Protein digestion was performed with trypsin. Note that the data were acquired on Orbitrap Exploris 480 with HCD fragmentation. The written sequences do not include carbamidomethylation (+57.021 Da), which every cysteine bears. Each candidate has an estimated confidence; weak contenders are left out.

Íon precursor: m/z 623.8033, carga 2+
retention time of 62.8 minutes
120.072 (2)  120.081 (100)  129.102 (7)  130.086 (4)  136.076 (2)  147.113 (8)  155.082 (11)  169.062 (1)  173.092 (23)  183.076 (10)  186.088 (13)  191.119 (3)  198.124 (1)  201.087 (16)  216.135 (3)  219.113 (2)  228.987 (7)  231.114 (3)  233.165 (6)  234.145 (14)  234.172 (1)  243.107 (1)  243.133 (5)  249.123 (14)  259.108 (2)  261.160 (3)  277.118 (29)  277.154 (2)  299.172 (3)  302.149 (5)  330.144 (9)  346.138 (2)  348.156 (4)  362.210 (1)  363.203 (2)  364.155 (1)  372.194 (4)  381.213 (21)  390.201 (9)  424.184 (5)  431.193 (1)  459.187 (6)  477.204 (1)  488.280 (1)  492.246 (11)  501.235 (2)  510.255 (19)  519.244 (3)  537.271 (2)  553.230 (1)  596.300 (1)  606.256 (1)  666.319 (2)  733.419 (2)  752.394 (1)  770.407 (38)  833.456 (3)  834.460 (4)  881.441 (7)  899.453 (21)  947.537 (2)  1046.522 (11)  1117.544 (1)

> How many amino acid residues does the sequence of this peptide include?
10 residues long.

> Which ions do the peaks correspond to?
ion	m/z
y1 +K	147.113
y2 +S	234.145
y3 +F	381.213
y4 +E	510.255
y6 +FI	770.407
y7 +E	899.453
y8 +F	1046.522
b2 +EA	201.087
b3 +F	348.156
y1-H2O	129.102
y1-NH3	130.086
y2-H2O	216.135
y3-H2O	363.203
y4-H2O	492.246
y6-H2O	752.394
y7-H2O	881.441
b2-H2O	183.076
b3-H2O	330.144
b4-H2O	459.187
b5-H2O	606.256
a2	173.092
AF-CO internal	191.119
AF internal	219.113
FI-CO internal	233.165
IE internal	243.133
FE-CO internal	249.123
FE-H2O internal	259.108
FI internal	261.160
FE internal	277.118
EFI-H2O internal	372.194
EFI internal	390.201
FEF internal	424.184
EFIE internal	519.244
FEFI internal	537.271
Imm-F	120.081

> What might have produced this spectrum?
EAFEFIEFSK
Probability correct: 99%

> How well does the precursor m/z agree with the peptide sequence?
The theoretical value, m/z 623.8032, yields a relative error of +0.2 ppm.

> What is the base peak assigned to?
Ion Imm-F is the peak at m/z 120.081: the immonium ion of phenylalanine.